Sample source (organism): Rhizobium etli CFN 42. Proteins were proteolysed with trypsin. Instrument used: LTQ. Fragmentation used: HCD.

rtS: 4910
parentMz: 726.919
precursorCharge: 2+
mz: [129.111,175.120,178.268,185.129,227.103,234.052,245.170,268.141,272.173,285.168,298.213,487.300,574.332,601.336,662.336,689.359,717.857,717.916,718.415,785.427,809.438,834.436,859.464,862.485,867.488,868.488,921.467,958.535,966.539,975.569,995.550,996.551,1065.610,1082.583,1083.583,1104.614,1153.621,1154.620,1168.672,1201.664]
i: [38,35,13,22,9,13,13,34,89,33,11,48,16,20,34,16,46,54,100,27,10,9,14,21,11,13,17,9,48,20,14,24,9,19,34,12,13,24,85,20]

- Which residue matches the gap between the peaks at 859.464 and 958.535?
  The difference is 99.071, which corresponds to valine (V), residue mass 99.068.

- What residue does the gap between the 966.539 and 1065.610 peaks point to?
  Spacing 99.071 -> valine (V), residue mass 99.068.

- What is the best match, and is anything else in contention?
  QRPLVTVGDVVNR
Posterior probability: 99%
Other contenders: -

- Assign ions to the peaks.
  175.120	y1
268.141	b2-NH3
285.168	b2
487.300	y4
574.332	b11-NH3++
717.916	p-H2O++
859.464	y8
958.535	y9
966.539	b9
1065.610	b10
1168.672	y11

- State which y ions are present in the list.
  y1, y4, y8, y9 and y11.

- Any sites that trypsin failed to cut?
  There are none.

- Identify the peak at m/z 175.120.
  The peak at m/z 175.120 belongs to y1, i.e. the last residue (R), charge 1+.